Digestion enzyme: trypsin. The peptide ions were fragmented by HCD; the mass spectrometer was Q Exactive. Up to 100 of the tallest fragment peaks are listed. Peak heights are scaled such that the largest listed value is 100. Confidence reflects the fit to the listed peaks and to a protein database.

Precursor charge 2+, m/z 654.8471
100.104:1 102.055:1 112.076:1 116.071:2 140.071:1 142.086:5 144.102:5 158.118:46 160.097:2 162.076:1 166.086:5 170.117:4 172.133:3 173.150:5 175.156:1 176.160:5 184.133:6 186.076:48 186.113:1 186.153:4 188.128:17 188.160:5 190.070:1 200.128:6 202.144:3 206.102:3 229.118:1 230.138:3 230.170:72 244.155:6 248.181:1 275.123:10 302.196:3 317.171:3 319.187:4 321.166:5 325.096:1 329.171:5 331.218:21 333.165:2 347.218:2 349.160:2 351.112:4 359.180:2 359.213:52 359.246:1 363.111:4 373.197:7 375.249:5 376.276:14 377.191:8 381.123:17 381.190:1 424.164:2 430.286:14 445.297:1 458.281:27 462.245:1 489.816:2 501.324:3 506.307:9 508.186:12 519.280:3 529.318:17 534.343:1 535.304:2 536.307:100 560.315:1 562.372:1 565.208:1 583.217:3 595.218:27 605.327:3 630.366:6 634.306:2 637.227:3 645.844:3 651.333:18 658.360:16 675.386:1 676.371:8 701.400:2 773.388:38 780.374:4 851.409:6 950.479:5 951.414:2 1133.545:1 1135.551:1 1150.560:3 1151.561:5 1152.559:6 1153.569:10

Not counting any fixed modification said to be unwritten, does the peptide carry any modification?
Yes, this peptide has a TMT 6/10/11-plex tag on the N-terminus, deamidation on N5, carbamidomethylation on C6 and a TMT 6/10/11-plex tag on K7.

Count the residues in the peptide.
Peptide length = 7 residues.

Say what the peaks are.
y(2)	536.307
cleaved tag	230.170
b(1)	359.213
b(5)	773.388
b(2)	458.281
a(1)	331.218
y(3)	651.333
b(3)	529.318
b(4)	658.360
y(1)	376.276
a(2)	430.286
y(5)	851.409
a(4)	630.366
y(6)	950.479
y(4)	780.374
y(2)-17	519.280
a(3)	501.324
parent-18^2	645.844
y(3)-17	634.306
immonium E	102.055
y(1)-17	359.246

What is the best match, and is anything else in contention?
[TMT6plex]-EVAEN[Deamidated]C[Carbamidomethyl]K[TMT6plex]
P(correct): 0.99